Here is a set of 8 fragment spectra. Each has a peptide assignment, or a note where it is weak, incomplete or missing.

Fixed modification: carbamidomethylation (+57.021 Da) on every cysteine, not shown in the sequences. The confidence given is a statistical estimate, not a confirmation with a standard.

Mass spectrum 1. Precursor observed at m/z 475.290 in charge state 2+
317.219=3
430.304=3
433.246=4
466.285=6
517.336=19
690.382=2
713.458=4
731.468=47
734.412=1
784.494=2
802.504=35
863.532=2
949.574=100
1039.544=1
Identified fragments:
  317.22 y3
  430.30 y4
  517.34 y5
  731.47 y6
  802.50 y7
  433.25 b3
  690.38 b6
  713.46 y6-H2O
  784.49 y7-H2O
  466.29 p-H2O++
  949.57 p
Top candidate: FAK(hib)SLGLK (highly likely)
Theoretical neutral mass: 948.5644 Da

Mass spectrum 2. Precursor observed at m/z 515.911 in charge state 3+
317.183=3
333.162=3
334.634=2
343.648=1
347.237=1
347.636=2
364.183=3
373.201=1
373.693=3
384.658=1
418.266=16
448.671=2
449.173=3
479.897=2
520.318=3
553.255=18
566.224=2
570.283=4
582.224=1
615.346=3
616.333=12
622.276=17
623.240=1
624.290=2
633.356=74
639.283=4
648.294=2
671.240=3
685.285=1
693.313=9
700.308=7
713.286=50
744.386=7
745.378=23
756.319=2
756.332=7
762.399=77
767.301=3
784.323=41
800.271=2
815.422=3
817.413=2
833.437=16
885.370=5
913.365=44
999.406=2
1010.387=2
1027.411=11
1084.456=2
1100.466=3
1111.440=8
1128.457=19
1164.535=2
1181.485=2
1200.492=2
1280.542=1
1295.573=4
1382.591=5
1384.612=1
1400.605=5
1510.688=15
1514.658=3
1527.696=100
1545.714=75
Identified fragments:
  418.27 y3
  633.36 y5
  317.18 y5++
  762.40 y6
  833.44 y7
  1164.54 y10
  1295.57 y11
  648.29 y11++
  553.26 b5
  713.29 b6
  784.32 b7
  913.37 b8
  1027.41 b9
  1128.46 b10
  700.31 b12++
  615.35 y5-H2O
  616.33 y5-NH3
  744.39 y6-H2O
  745.38 y6-NH3
  815.42 y7-H2O
  639.28 y11-H2O++
  364.18 b3-H2O
  767.30 b7-NH3
  448.67 b8-NH3++
  1010.39 b9-NH3
  1111.44 b10-NH3
  1181.49 b11-H2O
  1382.59 b12-NH3
  756.33 a7
  885.37 a8
  1100.47 a10
  1545.71 p
Top candidate: IHMGNCAENTAK(lac)K (more likely than not)

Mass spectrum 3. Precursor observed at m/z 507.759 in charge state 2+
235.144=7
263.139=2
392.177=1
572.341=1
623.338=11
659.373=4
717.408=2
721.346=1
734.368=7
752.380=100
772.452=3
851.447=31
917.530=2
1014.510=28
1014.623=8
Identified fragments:
  623.34 y4
  752.38 y5
  851.45 y6
  263.14 b2
  392.18 b3
  721.35 b5
  734.37 y5-H2O
  235.14 a2
  1014.51 p
Top candidate: YVEDK(hib)FK (highly likely)
Theoretical neutral mass: 1013.5070 Da

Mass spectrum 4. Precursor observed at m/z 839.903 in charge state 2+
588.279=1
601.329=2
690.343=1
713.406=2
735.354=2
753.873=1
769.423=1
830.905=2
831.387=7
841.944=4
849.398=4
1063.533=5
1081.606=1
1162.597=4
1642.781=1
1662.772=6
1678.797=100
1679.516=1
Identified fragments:
  735.35 y7
  849.40 y8
  1063.53 y9
  1162.60 y10
  830.91 p-H2O++
  831.39 p-NH3++
  1678.80 p
Top candidate: WDGSAVK(hib)NSLDDSAK (about even)

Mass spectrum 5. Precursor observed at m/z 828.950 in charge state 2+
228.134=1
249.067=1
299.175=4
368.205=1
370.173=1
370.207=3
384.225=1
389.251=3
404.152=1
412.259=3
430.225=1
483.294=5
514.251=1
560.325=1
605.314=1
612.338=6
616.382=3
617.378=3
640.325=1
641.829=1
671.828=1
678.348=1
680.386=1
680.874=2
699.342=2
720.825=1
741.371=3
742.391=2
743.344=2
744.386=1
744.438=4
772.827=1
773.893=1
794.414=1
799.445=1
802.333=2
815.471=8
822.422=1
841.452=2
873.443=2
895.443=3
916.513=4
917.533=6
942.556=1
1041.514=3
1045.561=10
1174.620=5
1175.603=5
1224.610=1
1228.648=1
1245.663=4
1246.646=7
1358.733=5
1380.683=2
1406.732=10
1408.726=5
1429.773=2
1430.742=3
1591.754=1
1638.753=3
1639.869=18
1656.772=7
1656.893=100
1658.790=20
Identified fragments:
  389.25 y2
  616.38 y4
  744.44 y5
  815.47 y6
  916.51 y7
  1045.56 y8
  1174.62 y9
  1245.66 y10
  1358.73 y11
  1429.77 y12
  228.13 b2
  299.18 b3
  412.26 b4
  483.29 b5
  612.34 b6
  741.37 b7
  1041.51 b10
  895.44 b9-H2O
  1656.89 p
  384.23 int QALA
Top candidate: VQALAEETAQNLK(hib)R (highly likely)
Theoretical neutral mass: 1655.8842 Da; Protein: Exocyst complex component 8 (Exoc8, Q6PGF7); Protein's organism: Mus musculus

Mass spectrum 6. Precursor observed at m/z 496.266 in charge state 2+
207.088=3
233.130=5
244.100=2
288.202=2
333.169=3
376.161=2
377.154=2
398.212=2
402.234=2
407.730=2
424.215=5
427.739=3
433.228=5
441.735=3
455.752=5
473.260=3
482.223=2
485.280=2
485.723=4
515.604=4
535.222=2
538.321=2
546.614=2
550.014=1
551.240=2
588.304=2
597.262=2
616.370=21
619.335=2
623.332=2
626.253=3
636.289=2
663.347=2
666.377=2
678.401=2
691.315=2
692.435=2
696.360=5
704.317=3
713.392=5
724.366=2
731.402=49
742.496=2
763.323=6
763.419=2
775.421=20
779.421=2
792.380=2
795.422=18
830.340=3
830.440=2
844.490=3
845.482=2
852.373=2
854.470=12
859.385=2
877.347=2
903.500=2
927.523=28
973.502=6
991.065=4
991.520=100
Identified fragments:
  288.20 y2
  616.37 y4
  731.40 y5
  844.49 y6
  376.16 b3
  704.32 b5
  713.39 y5-H2O
  233.13 a2
  991.52 p
Top candidate: M(ox)IDK(hib)NLR (highly likely)
Theoretical neutral mass: 990.5168 Da; Protein: Guanine nucleotide-binding protein G(i) subunit alpha-2 (Gnai2, P08752); Protein's organism: Mus musculus

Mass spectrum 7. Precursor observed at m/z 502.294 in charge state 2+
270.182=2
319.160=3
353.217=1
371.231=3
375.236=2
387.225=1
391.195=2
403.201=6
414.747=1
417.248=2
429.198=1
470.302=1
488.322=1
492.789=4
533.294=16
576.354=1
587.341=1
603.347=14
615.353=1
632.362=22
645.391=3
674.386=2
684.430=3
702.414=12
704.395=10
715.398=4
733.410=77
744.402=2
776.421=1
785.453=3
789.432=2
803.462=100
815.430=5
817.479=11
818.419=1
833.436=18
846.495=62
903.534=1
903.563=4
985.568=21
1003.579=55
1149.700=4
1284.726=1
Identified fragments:
  319.16 y3
  533.29 y4
  632.36 y5
  733.41 y6
  846.50 y7
  270.18 b3
  371.23 b4
  470.30 b5
  684.43 b6
  715.40 y6-H2O
  414.75 y7-H2O++
  353.22 b4-H2O
  492.79 p-H2O++
Top candidate: GVITVK(hib)DGK as its M+1 isotope (highly likely)
Theoretical neutral mass: 1001.5757 Da; Protein: 60 kDa heat shock protein, mitochondrial (Hspd1, P63038); Protein's organism: Mus musculus

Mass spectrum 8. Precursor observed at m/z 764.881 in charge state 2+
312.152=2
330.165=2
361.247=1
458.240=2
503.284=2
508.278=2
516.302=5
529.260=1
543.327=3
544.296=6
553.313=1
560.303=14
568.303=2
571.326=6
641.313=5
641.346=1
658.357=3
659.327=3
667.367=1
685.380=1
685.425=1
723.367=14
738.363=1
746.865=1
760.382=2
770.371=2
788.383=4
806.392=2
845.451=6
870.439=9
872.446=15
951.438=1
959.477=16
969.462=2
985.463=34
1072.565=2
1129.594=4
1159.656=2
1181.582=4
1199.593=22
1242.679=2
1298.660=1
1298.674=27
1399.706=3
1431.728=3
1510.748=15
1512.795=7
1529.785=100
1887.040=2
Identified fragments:
  503.28 y4
  560.30 y5
  723.37 y6
  870.44 y7
  985.46 y8
  1199.59 y9
  1298.66 y10
  1399.71 y11
  330.17 b3
  544.30 b4
  659.33 b5
  806.39 b6
  969.46 b7
  1181.58 y9-H2O
  312.15 b3-H2O
  641.31 b5-H2O
  788.38 b6-H2O
  951.44 b7-H2O
  516.30 a4
Top candidate: ETVK(hib)DFYGENIK (highly likely)
Theoretical neutral mass: 1527.7457 Da

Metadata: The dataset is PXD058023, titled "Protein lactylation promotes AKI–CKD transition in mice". The sample was taken from Mus musculus. The peptides result from digestion with trypsin. Mass spectrometer used: timsTOF Pro. Charge deconvolution was applied to those fragments whose charge was readable.